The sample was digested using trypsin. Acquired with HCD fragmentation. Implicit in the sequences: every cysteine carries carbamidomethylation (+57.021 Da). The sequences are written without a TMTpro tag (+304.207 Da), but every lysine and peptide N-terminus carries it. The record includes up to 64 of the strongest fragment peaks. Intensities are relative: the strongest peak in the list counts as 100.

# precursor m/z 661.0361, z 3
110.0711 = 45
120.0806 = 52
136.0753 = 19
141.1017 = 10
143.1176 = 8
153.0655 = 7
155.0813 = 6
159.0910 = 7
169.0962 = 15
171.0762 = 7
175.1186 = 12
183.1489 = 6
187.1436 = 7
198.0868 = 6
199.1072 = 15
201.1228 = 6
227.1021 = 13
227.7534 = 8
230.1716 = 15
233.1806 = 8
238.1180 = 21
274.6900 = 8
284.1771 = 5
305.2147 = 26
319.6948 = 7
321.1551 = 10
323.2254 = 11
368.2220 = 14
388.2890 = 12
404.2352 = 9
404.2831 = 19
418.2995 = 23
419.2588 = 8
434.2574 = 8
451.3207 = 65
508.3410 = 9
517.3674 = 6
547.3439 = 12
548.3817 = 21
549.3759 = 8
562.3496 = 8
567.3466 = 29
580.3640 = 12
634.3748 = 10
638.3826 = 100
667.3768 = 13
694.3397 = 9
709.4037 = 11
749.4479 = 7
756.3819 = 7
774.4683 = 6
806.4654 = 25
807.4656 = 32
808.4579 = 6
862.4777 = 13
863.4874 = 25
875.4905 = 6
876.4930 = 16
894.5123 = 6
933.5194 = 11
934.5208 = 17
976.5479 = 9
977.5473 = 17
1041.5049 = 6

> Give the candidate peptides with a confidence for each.
LESLDALEPEEK - almost certain, 99%

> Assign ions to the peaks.
  451.3207 y1
  305.2147 cleaved tag
  806.4654 y4
  418.2995 b1
  862.4777 b5
  547.3439 b2
  580.3640 y2
  933.5194 b6
  709.4037 y3
  634.3748 b3
  562.3496 y2-H2O

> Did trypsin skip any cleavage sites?
None.

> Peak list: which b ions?
b1, b2, b3, b5 and b6.

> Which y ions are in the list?
y1, y2, y3 and y4.